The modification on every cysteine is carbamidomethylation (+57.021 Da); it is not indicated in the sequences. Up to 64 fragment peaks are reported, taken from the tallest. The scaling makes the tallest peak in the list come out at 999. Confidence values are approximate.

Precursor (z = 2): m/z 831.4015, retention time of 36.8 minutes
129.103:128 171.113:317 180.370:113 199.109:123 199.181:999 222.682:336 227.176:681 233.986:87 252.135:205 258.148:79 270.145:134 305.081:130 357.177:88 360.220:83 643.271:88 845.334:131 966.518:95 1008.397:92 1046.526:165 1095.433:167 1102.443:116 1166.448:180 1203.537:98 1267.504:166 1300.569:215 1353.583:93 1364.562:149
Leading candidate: LIAPTASYSDSDM[Oxidation]FK (confidence 0.90)
Modifications: oxidation on M13
Molecular formula: C73H112N16O26S
Monoisotopic mass: 1660.7654 Da
Mass error: +13.8 ppm
Explained intensity: 75%
Bonds covered: 8 of 14
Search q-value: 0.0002
Organism: Sordaria macrospora
Measured neutral mass: 1660.788 Da
Peak assignments: 199.181 is a2+, 227.176 is b2+, 171.113 is internal PT-CO, 1300.569 is y12-CH4SO+, 252.135 is internal APT-H2O, 1166.448 is y10+, 1095.433 is y9+, 1267.504 is y11+, 1364.562 is y12+, 270.145 is internal APT, 845.334 is y7+, 129.103 is y1-H2O+, 199.109 is internal PT, 1203.537 is b12-H2O+, 1008.397 is y8+, 643.271 is y5+, 357.177 is internal PTAS

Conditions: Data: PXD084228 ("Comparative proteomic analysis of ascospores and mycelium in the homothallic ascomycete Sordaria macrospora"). The sample under study is from Sordaria macrospora. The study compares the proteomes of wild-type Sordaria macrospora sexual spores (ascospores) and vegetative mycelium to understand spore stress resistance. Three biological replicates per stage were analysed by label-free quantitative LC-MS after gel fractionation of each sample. Digestion: trypsin. The peptide ions were fragmented by HCD; the mass spectrometer was Q Exactive HF.